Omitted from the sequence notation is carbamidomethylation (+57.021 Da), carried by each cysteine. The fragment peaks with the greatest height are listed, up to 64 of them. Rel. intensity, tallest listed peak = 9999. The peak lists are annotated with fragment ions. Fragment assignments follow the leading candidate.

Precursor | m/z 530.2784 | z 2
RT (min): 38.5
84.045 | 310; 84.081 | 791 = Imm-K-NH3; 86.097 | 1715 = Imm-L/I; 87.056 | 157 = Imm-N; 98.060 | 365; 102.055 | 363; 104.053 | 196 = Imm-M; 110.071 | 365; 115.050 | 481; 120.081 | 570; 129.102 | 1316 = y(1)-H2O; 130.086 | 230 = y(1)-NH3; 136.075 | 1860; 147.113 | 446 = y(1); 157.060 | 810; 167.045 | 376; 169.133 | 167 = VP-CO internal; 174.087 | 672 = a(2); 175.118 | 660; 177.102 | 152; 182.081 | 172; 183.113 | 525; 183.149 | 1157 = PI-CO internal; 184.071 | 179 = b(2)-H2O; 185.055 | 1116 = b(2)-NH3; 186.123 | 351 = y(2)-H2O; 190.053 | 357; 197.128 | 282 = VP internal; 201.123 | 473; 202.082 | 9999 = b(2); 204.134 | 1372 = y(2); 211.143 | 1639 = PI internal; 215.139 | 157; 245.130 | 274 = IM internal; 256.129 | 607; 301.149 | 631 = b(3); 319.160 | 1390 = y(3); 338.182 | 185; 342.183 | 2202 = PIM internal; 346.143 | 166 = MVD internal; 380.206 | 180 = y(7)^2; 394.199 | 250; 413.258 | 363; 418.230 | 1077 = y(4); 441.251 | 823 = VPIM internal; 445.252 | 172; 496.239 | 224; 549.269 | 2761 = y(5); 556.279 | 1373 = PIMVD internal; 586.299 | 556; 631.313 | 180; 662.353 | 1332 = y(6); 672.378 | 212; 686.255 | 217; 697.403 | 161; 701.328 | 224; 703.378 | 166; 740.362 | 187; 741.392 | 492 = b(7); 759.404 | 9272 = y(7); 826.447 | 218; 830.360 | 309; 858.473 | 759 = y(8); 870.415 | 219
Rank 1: SNVPIMVDGK [confident]
Mass error: -0.7 ppm; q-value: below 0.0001; Source protein: Glucose-6-phosphate isomerase (G4VPH5); Observed mass: 1058.542 Da; Order taken from the database: S1-N2

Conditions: The biological source of the sample is Schistosoma mansoni. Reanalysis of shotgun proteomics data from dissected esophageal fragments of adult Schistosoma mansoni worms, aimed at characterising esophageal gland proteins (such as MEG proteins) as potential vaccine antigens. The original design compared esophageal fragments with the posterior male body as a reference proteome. Recorded for this sample: material: esophageal fragment of adult worm; time: adult, 45 days after mouse infection. Digestion of the proteins employed trypsin. Data acquired on Q Exactive HF.